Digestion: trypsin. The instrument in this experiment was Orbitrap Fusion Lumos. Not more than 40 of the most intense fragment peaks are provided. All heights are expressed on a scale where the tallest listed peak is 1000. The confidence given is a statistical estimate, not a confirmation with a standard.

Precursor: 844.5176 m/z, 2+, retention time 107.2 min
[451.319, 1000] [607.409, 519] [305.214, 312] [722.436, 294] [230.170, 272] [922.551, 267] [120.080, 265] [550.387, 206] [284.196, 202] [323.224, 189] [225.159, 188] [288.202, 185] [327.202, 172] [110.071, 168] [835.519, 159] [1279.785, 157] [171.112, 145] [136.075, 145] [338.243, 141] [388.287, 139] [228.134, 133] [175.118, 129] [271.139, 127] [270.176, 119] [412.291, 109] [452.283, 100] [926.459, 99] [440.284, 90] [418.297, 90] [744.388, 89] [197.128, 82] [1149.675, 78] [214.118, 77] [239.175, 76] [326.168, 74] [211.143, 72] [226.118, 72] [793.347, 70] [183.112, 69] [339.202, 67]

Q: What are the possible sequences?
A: LGLVGVNLSLDGVK[TMTpro]
Estimated confidence: 0.99

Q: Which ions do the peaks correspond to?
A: 171.112 b2, 214.118 internal VN, 228.134 internal NL, 271.139 internal GVN, 284.196 b3, 305.214 cleaved tag, 327.202 internal VNL, 412.291 a5, 440.284 b5, 451.319 y1, 550.387 y2, 607.409 y3, 722.436 y4, 835.519 y5, 922.551 y6, 1149.675 y8

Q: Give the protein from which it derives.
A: ATP-citrate synthase (Acly, Q91V92), residues 69 to 82.

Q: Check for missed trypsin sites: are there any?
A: No site was missed.

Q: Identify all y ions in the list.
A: y1, y2, y3, y4, y5, y6 and y8.

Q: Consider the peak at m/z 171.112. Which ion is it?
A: m/z 171.112 = b2; the first 2 residues (LG), charge 1+.